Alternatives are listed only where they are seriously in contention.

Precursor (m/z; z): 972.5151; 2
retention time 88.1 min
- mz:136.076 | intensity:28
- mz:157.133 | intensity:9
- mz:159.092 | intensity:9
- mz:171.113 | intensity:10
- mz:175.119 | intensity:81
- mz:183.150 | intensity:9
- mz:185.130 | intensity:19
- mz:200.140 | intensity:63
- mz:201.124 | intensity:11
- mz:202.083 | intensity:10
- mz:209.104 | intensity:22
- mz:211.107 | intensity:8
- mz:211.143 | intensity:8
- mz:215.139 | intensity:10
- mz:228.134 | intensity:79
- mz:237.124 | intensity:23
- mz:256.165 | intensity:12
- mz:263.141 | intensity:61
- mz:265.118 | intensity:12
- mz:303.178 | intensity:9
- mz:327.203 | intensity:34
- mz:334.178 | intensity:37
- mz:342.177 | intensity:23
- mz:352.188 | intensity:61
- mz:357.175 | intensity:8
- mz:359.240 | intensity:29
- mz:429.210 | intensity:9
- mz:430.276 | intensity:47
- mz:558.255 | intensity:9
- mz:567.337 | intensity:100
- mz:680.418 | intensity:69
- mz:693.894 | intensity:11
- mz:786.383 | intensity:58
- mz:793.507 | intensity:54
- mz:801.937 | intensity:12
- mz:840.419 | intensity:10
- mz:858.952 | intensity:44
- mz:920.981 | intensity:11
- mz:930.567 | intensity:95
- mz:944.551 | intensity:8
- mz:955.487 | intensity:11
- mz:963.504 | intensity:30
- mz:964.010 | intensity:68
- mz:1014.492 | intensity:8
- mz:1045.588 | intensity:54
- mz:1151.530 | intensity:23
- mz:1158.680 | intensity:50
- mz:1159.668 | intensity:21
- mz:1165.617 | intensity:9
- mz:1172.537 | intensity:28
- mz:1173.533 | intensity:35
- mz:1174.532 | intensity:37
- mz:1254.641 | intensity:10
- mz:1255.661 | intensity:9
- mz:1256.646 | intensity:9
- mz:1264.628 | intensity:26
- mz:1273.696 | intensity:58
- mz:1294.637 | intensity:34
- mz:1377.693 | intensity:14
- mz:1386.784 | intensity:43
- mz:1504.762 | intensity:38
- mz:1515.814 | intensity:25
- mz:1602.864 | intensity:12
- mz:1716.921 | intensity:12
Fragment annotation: 157.133 [AL-CO internal] | 175.119 [y1+] | 185.130 [AL internal] | 200.140 [a2+] | 202.083 [NS internal] | 209.104 [HA internal] | 211.107 [b2-NH3+] | 228.134 [b2+] | 256.165 [AAL internal] | 342.177 [b3+] | 359.240 [y3+] | 429.210 [b4+] | 430.276 [y4+] | 558.255 [b5+] | 567.337 [y5+] | 680.418 [y6+] | 693.894 [y12++] | 793.507 [y7+] | 801.937 [y14++] | 858.952 [y15++] | 930.567 [y8+] | 963.504 [p-H2O++] | 964.010 [p-NH3++] | 1014.492 [b9+] | 1045.588 [y9+] | 1151.530 [b10+] | 1158.680 [y10+] | 1264.628 [b11+] | 1273.696 [y11+] | 1377.693 [b12+] | 1386.784 [y12+] | 1515.814 [y13+] | 1602.864 [y14+] | 1716.921 [y15+]
Leading candidate: NLNSELDLDHIIHAALR - 0.99
Modified residues: none | Molecular formula: C84H138N26O27 | Precursor error: -3.5 ppm | Explained intensity: 65% | Backbone bonds with an ion: 14 of 16 | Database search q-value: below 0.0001 | Source protein: adenosine deaminase (MXAN_3029, Q1D7Y5) | Location: 105-121 | Organism: Myxococcus xanthus

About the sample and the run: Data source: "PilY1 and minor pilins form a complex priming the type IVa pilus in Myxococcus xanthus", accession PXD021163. Material from Myxococcus xanthus DK 1622 was analysed. Experimental condition: strain: DK1622 derivative. Digestion enzyme: trypsin. The instrument used was Q Exactive.